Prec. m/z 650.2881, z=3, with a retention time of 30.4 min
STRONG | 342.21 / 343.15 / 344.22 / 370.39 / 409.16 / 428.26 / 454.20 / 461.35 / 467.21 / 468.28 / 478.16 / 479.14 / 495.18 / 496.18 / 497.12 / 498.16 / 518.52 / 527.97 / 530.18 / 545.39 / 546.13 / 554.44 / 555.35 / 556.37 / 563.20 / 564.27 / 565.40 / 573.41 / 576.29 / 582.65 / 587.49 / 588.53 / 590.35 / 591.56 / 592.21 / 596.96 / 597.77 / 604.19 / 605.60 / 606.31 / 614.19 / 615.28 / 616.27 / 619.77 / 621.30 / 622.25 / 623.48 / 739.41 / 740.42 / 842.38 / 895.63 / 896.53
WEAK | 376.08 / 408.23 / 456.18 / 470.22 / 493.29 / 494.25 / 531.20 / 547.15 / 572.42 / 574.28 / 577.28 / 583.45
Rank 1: GTAGEHSDSPDGVYDISNK
Assignment confidence: 0.90
Runners-up: -
Formula: C80H121N23O34
Precursor mass error: -1.1 ppm
Share of listed intensity explained: 35%
Backbone bonds with an ion: 7 of 18
Order not shown by the fragments: G1-S9, I16-K19
Fragment assignments: 461.35 (y4+), 470.22 (b10++), 527.97 (b11++), 554.44 (y10++), 556.37 (b12++), 576.29 (y5+), 577.28 (y5+ 13C), 596.96 (b13-H2O++), 605.60 (b13++), 739.41 (y6+), 740.42 (y6+ 13C), 842.38 (b9+), 895.63 (y8+), 896.53 (y8+ 13C)

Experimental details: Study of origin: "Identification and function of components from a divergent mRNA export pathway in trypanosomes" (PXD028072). Origin (species): Trypanosoma cruzi Dm28c. Sample details: strain: Dm28c; treatment: pull-down bait TceIF4AIII. Protease used: trypsin. Spectra were acquired on LTQ Orbitrap XL ETD. Fragment tolerance: 0.5 m/z.